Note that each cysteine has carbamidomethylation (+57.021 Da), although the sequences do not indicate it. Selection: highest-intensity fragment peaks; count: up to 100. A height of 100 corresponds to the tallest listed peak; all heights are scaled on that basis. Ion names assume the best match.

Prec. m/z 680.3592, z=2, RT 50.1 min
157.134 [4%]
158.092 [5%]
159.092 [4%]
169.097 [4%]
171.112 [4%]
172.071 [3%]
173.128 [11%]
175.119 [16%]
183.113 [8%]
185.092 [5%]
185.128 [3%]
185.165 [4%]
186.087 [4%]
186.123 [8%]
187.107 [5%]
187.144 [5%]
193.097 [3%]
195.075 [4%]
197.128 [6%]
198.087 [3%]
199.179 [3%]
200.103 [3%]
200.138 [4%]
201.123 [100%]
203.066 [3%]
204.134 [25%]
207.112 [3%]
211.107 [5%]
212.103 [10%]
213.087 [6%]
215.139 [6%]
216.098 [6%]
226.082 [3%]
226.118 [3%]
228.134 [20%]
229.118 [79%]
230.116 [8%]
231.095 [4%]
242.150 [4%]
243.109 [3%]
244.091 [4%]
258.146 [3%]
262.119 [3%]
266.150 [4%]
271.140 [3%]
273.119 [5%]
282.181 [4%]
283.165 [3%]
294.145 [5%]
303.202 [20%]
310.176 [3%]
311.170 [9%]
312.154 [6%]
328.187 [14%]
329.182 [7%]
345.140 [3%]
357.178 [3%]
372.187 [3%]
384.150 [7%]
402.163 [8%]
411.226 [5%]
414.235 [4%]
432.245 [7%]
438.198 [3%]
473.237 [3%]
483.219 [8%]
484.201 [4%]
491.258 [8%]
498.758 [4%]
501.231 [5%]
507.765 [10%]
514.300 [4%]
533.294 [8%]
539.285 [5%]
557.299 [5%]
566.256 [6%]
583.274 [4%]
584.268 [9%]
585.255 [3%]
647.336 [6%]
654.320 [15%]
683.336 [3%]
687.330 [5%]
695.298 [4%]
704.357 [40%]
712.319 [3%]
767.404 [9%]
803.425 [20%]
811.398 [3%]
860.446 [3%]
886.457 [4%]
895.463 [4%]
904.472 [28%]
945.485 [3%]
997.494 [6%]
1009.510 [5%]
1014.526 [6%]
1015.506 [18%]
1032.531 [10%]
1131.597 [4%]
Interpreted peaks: {"int GN": 172.071, "y2-18": 186.123, "y2-17": 187.107, "int NT-18": 198.087, "int VQ-28": 200.138, "a2": 201.123, "y2": 204.134, "b2-18": 211.107, "int TE-18": 213.087, "int NT": 216.098, "int VQ": 228.134, "b2": 229.118, "int TE": 231.095, "int TVG": 258.146, "int VGN": 271.140, "int GNT": 273.119, "y3": 303.202, "b3-18": 310.176, "int VQT-18": 311.170, "b3": 328.187, "int VQT": 329.182, "int NTE": 345.140, "int TVGN": 372.187, "int GNTE": 402.163, "y4-18": 414.235, "y4": 432.245, "y10-18^2+": 507.765, "y5": 533.294, "b5-18": 539.285, "y6": 647.336, "y7-17": 687.330, "y7": 704.357, "y8": 803.425, "y9-18": 886.457, "y9": 904.472, "y10-18": 1014.526, "y10-17": 1015.506, "y10": 1032.531, "y11": 1131.597}
Possible sequences: {"DLVQTVGNTEVGK": "99%"}
Chemical formula: C57H98N16O22
Monoisotopic mass: 1358.7042 Da
Mass error: -0.2 ppm
Intensity explained: 63%
Backbone bonds with an ion: 10 of 12
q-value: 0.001
Precursor neutral mass: 1358.704 Da

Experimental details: Sample details: organism: marine metagenome; setting: surface seawater, about 6 m depth, South Pacific Ocean. The proteins were cleaved with trypsin. Fragmentation was carried out by HCD, with Q Exactive HF as the instrument.